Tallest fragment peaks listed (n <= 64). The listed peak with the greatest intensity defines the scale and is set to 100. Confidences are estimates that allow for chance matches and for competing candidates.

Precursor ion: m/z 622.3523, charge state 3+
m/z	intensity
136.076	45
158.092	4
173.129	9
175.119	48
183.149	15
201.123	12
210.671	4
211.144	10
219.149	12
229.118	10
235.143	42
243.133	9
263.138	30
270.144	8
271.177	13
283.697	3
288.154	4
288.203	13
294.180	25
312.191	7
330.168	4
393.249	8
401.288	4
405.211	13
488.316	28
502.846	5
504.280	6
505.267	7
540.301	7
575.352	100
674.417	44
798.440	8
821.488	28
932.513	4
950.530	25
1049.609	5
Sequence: VYIEPLTVEFVSSIIR, 99%
Bond coverage: 11 of 15 | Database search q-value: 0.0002 | Organism: Priestia megaterium | Order not fixed by the main ion series: V1-Y2, I3-E4, P5-T7
Peak assignments:
136.076	45	imm. Y
158.092	4	y1-NH3
173.129	9	internal TV-CO
175.119	48	y1
183.149	15	internal PL-CO
201.123	12	internal TV
210.671	4	unknown
211.144	10	internal PL
219.149	12	unknown
229.118	10	internal VE
235.143	42	a2
243.133	9	internal IE
263.138	30	b2
270.144	8	internal SSI-H2O
271.177	13	y2-NH3
283.697	3	unknown
288.154	4	internal SSI
288.203	13	y2
294.180	25	internal PLT-H2O
312.191	7	internal PLT
330.168	4	internal TVE
393.249	8	unknown
401.288	4	y3
405.211	13	unknown
488.316	28	y4
502.846	5	unknown
504.280	6	unknown
505.267	7	b4
540.301	7	internal PLTVE
575.352	100	y5
674.417	44	y6
798.440	8	b7-H2O
821.488	28	y7
932.513	4	y8-H2O
950.530	25	y8
1049.609	5	y9

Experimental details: The sample is from Priestia megaterium NBRC 15308 = ATCC 14581. Proteins were subjected to digestion with trypsin. The instrument was Q Exactive.